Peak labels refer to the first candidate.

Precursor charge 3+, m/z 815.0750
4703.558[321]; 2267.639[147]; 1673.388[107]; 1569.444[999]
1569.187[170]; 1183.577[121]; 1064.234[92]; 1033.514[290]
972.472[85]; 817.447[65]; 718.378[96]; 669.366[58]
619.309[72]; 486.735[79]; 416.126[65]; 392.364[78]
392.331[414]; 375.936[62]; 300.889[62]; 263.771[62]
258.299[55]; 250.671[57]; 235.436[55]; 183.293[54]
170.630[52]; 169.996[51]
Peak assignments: 1033.514 (y9); 1183.577 (b11); 718.378 (y6); 619.309 (y5); 817.447 (y7); 669.366 (b6)
Proposed peptides:
* VPDMIIQEAADNISEVVSELDR (0.90)
Modified residues: none | Elemental formula: C103H171N27O39S | Bond coverage: 6 of 21 | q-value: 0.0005 | Source protein: Putative multiple pdz domain protein (A0A3Q0KQL5) | Protein positions: 1442-1463

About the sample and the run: Source organism: Schistosoma mansoni. Conditions of this sample: material: esophageal fragment; time: adult, 45 days after mouse infection. Enzyme: trypsin.